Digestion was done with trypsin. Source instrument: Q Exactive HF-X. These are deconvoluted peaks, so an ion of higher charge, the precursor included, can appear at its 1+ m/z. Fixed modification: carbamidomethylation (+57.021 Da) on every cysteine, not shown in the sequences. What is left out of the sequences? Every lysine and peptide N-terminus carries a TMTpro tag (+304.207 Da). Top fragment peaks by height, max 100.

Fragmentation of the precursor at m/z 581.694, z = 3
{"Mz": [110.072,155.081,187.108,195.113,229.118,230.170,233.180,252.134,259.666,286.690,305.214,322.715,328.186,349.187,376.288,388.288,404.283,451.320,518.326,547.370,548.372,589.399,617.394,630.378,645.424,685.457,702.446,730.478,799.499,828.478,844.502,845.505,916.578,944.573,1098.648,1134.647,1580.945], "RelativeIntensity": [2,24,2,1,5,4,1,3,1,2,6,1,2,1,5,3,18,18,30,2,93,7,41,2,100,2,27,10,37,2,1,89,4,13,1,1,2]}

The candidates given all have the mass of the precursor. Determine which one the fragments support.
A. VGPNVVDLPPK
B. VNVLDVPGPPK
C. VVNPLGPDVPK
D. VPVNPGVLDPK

Choose B, VNVLDVPGPPK. b and y ions with a match: 5 for A, 12 for B, 4 for C and 3 for D.

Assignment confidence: 99%
Peaks accounted for: {"155.081": "int PG", "195.113": "int PP", "229.118": "int LD", "252.134": "int PGP", "305.214": "whole tag", "328.186": "int VLD", "349.187": "int PGPP", "376.288": "a1", "404.283": "b1", "451.320": "y1", "518.326": "b2", "548.372": "y2", "589.399": "a3", "617.394": "b3", "645.424": "y3", "702.446": "y4", "730.478": "b4", "799.499": "y5", "828.478": "b5-NH3", "845.505": "b5", "916.578": "a6", "944.573": "b6", "1098.648": "b8"}